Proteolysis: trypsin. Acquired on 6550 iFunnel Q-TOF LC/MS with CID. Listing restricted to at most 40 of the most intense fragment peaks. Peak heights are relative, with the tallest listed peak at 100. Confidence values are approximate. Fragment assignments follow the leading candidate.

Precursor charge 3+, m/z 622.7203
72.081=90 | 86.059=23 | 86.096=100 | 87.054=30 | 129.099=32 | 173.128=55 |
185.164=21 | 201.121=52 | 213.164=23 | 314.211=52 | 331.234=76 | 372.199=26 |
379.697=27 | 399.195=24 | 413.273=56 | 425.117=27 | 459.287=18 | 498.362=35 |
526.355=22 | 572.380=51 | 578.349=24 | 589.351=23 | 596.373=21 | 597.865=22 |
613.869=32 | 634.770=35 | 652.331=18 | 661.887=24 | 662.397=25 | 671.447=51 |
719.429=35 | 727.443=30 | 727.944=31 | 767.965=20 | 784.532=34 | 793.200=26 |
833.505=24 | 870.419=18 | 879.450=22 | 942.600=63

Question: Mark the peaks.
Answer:
imm L/I	86.096
imm V	72.081
y3+	331.234
y9+	942.600
b4+	413.273
a2+	173.128
b2+	201.121
b3+	314.211
y5+	572.380
y6+	671.447
a5+	498.362
y7+	784.532
y13++	613.869
y16++ iso1	727.944
y16++	727.443
y15-NH3++	662.397
y12++	578.349
y15-H2O++	661.887
y18++	833.505
b5+	526.355
y17-H2O++	767.965
y4+	459.287

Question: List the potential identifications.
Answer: SILVLGGAGGVGTLVIQLAK
ID confidence: high

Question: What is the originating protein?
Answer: Quinone oxidoreductase-like protein (L484_020498, W9SPT9, Morus notabilis), residues 159 to 178.

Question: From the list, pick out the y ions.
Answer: y3, y4, y5, y6, y7, y9, y12, y13, y16 and y18.